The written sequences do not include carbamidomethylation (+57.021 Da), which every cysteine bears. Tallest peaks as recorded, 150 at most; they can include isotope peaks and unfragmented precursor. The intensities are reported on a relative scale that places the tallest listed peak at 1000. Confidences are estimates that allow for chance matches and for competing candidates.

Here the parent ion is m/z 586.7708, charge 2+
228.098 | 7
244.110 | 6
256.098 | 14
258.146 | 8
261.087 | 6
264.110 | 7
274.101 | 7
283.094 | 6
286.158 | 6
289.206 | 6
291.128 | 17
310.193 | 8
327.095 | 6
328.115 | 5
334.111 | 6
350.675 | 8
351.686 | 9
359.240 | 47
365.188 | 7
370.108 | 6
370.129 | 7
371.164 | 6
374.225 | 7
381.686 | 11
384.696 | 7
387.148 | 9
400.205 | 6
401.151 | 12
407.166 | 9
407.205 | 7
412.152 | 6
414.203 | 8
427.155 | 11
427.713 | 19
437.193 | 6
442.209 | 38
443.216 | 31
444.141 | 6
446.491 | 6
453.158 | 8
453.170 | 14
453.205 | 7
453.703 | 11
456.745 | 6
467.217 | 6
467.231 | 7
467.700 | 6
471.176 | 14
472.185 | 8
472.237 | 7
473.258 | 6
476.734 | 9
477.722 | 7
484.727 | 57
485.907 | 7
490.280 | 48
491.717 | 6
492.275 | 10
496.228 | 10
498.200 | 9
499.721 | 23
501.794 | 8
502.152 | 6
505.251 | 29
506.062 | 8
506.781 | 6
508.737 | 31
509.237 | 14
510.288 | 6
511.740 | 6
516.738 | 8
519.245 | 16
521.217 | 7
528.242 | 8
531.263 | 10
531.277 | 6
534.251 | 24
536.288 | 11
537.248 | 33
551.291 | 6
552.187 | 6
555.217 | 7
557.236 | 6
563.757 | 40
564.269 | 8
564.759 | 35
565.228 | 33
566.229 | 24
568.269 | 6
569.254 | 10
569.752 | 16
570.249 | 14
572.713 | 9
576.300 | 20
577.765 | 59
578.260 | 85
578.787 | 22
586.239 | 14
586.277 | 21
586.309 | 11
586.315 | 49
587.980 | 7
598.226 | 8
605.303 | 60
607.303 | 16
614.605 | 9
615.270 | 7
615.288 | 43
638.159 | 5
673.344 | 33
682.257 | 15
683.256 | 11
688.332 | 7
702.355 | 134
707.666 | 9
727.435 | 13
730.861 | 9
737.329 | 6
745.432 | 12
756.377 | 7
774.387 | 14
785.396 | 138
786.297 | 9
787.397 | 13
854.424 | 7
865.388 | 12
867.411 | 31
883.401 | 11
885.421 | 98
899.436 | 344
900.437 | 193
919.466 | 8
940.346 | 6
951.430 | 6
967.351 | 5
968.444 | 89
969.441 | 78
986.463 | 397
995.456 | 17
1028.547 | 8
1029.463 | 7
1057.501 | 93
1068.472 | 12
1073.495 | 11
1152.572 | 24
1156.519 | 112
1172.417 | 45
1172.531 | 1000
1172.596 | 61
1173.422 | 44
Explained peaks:
274.101: b3
351.686: y6^2
359.240: y3
370.129: b4-18
453.170: b5-18
471.176: b5
473.258: y4-17
484.727: y9-18^2
490.280: y4
528.242: internal-PDMAI
577.765: precursor-18^2
578.260: precursor-17^2
605.303: y5
702.355: y6
785.396: y7
899.436: y8
900.437: y8+i
968.444: y9-18
969.441: y9-18+i
986.463: y9
1057.501: y10
1172.531: precursor
Peptide call: DASNT(-h2o)PDMAIR
Estimated probability: 90%
Mods: dehydration on T5 | Elemental formula: C47H77N15O18S | Precursor mass error: -1.8 ppm | Backbone bonds with an ion: 8 of 10 | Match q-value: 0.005 | Protein match: Glutamate--tRNA ligase (gltX, B2UN91) | Taxon: Akkermansia muciniphila | Precursor neutral mass: 1171.527 Da | Stretches of unproven order: A9-R11

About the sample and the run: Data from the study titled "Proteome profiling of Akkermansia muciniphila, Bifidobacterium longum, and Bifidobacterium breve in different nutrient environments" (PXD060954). The sample comes from Akkermansia muciniphila ATCC BAA-835. Digested with trypsin. Instrument | timsTOF Pro.